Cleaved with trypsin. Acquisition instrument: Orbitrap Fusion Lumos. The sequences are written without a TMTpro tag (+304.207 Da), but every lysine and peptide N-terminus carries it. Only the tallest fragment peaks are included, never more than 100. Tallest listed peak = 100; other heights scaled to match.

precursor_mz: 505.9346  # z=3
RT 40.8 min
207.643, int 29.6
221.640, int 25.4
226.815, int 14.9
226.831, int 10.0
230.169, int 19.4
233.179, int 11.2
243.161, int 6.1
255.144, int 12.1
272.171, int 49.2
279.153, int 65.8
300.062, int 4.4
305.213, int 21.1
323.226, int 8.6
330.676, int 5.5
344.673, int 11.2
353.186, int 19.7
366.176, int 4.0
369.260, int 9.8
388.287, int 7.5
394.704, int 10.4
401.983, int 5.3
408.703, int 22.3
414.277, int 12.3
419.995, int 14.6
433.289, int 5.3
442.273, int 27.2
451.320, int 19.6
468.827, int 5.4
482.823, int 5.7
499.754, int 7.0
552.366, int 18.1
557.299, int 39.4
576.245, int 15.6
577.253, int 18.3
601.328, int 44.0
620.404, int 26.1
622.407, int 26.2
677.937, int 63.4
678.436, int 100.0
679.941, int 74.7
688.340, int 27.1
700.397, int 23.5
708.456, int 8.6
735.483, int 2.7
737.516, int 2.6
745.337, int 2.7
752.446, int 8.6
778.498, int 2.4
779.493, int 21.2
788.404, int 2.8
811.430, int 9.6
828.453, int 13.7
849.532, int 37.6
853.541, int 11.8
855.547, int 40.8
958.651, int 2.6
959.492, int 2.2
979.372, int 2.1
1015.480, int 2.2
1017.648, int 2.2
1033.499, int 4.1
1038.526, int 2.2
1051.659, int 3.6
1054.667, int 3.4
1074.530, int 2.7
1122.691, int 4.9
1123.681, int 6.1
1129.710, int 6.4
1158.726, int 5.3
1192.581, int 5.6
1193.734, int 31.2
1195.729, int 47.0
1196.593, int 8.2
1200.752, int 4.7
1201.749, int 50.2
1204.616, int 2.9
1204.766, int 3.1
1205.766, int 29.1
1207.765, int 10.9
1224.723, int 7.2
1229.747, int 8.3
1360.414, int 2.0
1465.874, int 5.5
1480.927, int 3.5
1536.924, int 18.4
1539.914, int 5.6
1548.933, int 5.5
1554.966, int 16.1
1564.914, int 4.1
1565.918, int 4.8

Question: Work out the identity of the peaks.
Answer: y2 +PR 272.17; y5 +TVE 601.33; y6 +V 700.40; y7 +Q 828.45; y8 +M 959.49; y9 +D 1074.53; b1 +H 442.27; b1(2+) 221.64; b2 +D 557.30; b2(2+) 279.15; b3 +M 688.34; b3(2+) 344.67; b4(2+) +Q 408.70; y2-NH3 255.14; y7-NH3 811.43; b6-H2O(2+) 499.75; a1 414.28; tag ion 305.21

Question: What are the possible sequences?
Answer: HDMQVTVEPR
Estimated confidence: firm

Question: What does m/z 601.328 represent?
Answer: The ion y5 gives the peak at m/z 601.328; it corresponds to the last 5 residues (TVEPR), charge 1+.

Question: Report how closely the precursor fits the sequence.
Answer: Calculation gives m/z 505.9351, hence an error of -1.1 ppm.